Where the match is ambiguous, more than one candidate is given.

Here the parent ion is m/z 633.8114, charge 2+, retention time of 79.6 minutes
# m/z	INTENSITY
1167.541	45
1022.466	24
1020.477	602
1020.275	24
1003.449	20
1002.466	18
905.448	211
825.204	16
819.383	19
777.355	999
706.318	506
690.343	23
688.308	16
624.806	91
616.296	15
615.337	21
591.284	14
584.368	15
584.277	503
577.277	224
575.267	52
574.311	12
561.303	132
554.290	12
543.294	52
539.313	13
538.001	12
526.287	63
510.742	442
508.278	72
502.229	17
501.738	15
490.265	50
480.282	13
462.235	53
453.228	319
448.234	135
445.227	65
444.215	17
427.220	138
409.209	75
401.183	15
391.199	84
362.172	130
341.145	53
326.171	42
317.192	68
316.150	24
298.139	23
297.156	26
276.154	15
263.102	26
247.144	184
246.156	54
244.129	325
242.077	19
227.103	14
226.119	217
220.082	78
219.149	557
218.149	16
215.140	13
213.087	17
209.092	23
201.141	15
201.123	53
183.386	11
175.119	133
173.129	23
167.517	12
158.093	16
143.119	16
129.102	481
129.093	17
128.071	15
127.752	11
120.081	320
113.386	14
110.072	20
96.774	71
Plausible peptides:
1) VFDKAEEMAAR (0.99)
Mods: none
Intensity explained: 77%
Bonds covered: 10 of 10
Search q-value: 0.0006
Neutral mass: 1265.608 Da
Order taken from the database: none
Ions assigned: [(120.08, "F immonium"), (158.09, "y1-NH3"), (175.12, "y1"), (219.15, "a2"), (244.13, "DK internal"), (246.16, "y2"), (247.14, "b2"), (263.10, "FD internal"), (317.19, "y3"), (362.17, "b3"), (391.20, "FDK internal"), (448.23, "y4"), (453.23, "y8(2+)"), (462.24, "FDKA internal"), (490.27, "b4"), (501.74, "y9-H2O(2+)"), (502.23, "b9-H2O(2+)"), (510.74, "y9(2+)"), (543.29, "b5-H2O"), (561.30, "b5"), (575.27, "y10-H2O(2+)"), (577.28, "y5"), (584.28, "y10(2+)"), (624.81, "prec-H2O(2+)"), (688.31, "y6-H2O"), (690.34, "b6"), (706.32, "y6"), (777.36, "y7"), (819.38, "b7"), (905.45, "y8"), (1002.47, "y9-H2O"), (1003.45, "b9-H2O"), (1020.48, "y9"), (1167.54, "y10")]

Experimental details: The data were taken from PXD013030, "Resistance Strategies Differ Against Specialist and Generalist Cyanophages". Experimental condition: organism: Synechococcus; treatment: cyanophage infection. The proteins were cleaved with trypsin. Instrument: Q Exactive (fragmentation by HCD).